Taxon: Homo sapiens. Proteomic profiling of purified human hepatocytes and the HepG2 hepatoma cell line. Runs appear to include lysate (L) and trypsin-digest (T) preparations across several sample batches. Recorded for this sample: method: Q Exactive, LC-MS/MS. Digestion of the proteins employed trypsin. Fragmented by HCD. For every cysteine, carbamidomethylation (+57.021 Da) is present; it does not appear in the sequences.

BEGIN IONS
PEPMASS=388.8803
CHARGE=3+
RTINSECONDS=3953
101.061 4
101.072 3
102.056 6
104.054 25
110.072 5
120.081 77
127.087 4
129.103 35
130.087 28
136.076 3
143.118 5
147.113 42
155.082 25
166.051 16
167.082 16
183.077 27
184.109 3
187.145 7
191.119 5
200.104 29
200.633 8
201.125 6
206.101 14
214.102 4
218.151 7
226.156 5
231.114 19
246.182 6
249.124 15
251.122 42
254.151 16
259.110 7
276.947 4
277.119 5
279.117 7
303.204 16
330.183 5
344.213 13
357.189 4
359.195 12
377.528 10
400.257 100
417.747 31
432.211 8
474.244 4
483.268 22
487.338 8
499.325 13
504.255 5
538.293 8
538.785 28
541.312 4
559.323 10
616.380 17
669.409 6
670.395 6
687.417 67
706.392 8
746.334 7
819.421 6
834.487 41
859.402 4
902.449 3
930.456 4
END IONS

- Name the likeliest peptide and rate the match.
  1) AQMFAERLAK (99%)

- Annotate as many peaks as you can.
  101.07 imm Q | 102.06 imm E | 104.05 imm M | 120.08 imm F | 129.10 y1-H2O | 130.09 y1-NH3 | 147.11 y1 | 183.08 b2-NH3 | 200.10 b2 | 201.13 y2-NH3 | 218.15 y2 | 251.12 int MF-CO | 279.12 int MF | 344.21 y6++ | 357.19 int AER | 417.75 y7++ | 474.24 b8++ | 483.27 y8++ | 487.34 y4 | 504.26 int FAER | 538.29 y9-H2O++ | 538.79 y9-NH3++ | 616.38 y5 | 669.41 y6-H2O | 670.40 y6-NH3 | 687.42 y6 | 834.49 y7 | 930.46 b8-NH3